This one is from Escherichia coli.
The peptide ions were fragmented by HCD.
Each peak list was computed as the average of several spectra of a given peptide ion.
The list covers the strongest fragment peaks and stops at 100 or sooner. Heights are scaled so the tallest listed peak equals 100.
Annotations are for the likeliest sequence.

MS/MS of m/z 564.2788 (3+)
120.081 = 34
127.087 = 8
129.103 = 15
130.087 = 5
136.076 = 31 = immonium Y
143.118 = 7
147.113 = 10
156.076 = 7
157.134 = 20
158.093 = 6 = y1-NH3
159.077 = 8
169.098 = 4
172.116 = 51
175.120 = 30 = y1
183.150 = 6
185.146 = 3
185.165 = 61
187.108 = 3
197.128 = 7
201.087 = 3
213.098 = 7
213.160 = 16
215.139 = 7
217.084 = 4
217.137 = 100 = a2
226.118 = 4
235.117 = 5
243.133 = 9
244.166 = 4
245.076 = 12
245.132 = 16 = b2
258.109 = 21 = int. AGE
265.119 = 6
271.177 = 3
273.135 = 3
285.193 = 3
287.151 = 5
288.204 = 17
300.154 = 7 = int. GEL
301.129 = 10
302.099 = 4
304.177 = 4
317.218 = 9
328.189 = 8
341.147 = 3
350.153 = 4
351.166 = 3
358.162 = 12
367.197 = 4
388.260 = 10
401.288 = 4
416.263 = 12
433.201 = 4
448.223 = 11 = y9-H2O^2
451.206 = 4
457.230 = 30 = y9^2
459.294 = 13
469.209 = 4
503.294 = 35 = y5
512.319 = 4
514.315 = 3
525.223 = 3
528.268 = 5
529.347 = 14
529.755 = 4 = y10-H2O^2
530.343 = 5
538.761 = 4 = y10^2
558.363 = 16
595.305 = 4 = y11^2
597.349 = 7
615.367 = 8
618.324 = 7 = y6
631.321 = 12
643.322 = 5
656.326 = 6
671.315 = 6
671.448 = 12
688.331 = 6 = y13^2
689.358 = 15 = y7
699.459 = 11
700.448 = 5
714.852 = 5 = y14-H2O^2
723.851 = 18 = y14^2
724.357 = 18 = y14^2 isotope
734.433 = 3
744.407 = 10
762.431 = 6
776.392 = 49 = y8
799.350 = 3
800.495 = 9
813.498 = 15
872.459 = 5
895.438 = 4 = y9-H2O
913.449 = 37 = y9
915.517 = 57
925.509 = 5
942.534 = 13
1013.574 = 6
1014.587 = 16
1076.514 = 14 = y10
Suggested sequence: MIAGELYHSADGALSR
Confidence: 0.98
Mods: none
Calculated mass: 1689.8145 Da
Explained intensity: 39%
Bonds covered: 10 of 15